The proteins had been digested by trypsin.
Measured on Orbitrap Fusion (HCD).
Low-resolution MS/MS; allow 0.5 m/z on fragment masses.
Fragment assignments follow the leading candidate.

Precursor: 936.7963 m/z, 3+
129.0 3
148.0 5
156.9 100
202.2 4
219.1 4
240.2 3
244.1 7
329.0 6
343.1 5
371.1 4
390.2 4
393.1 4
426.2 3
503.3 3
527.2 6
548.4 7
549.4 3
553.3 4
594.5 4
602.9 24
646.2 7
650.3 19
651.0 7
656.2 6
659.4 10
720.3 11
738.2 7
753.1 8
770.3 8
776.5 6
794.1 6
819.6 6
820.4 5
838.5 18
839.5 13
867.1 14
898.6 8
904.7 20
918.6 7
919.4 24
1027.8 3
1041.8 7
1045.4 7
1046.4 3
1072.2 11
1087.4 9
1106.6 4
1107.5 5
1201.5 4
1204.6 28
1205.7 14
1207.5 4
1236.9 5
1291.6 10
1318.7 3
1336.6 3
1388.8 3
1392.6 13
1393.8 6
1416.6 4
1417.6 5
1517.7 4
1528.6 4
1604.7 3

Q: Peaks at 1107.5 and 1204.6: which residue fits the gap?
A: It works out to 97.1, which fits proline (P) (residue mass 97.1).

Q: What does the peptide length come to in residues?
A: Residue count: 29.

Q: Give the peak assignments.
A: 390.2 y3; 548.4 y5; 720.3 y7; 1107.5 y11; 1204.6 y12; 602.9 y12 2+; 1291.6 y13; 1392.6 y14; 244.1 b2; 343.1 b3; 553.3 b5; 1045.4 b11; 659.4 b14 2+; 1416.6 b15; 1517.7 b16; 1604.7 b17; 156.9 y1-H2O; 650.3 b14-H2O 2+; 1087.4 b23-NH3 2+; 1046.4 b11 isotope; 1205.7 y12 isotope; 1393.8 y14 isotope

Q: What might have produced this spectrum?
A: SRVPLGSSSSSANSVTSPSSNVTAGTSQR
Assignment confidence: very strong, 99%

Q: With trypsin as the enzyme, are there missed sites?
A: 1, C-terminal to R2.

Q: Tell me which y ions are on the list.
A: y3, y5, y7, y11, y12, y13 and y14.

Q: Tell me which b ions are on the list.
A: b2, b3, b5, b11, b14, b15, b16 and b17.